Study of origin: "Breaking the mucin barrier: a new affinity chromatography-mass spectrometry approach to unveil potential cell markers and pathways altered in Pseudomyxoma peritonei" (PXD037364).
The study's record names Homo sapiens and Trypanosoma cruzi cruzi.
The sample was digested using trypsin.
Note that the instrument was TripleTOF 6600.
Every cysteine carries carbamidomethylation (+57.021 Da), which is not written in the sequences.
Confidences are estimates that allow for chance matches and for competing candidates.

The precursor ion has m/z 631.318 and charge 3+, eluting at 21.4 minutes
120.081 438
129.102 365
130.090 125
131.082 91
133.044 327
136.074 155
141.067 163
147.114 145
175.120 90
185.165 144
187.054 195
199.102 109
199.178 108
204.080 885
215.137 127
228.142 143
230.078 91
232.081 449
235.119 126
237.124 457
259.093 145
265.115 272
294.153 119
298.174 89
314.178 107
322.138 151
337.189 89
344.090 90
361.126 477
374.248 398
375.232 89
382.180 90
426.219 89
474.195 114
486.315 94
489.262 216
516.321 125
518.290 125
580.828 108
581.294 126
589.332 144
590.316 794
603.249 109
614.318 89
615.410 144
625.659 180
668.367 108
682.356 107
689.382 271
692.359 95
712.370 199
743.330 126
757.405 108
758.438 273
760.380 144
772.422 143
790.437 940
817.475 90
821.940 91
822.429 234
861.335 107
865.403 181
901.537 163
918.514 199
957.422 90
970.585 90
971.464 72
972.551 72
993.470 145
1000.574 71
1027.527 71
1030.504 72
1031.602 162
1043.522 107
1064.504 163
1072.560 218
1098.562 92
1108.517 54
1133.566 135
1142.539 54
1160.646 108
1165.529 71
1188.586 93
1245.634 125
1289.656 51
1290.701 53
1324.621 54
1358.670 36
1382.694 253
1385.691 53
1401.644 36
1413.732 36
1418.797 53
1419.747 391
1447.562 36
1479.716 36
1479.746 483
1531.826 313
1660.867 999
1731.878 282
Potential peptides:
  CAELEEENISLSRTLK (prob. 95%)
Cleavages seen: 8 of 15; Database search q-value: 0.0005; Measured neutral mass: 1890.932 Da; Residues whose order the peaks leave open: N8-L15
Fragment matches:
- 147.11: y1 +K
- 1031.60: y9
- 516.32: y9 2+
- 1160.65: y10 +E
- 580.83: y10 2+
- 1531.83: y13 +LEE
- 1660.87: y14 +E
- 1731.88: y15 +A
- 474.20: b4
- 603.25: b5 +E
- 861.34: b7 +EE
- 129.10: y1-H2O
- 757.41: y13-H2O 2+
- 821.94: y14-H2O 2+
- 822.43: y14-NH3 2+
- 133.04: a1
- 204.08: a2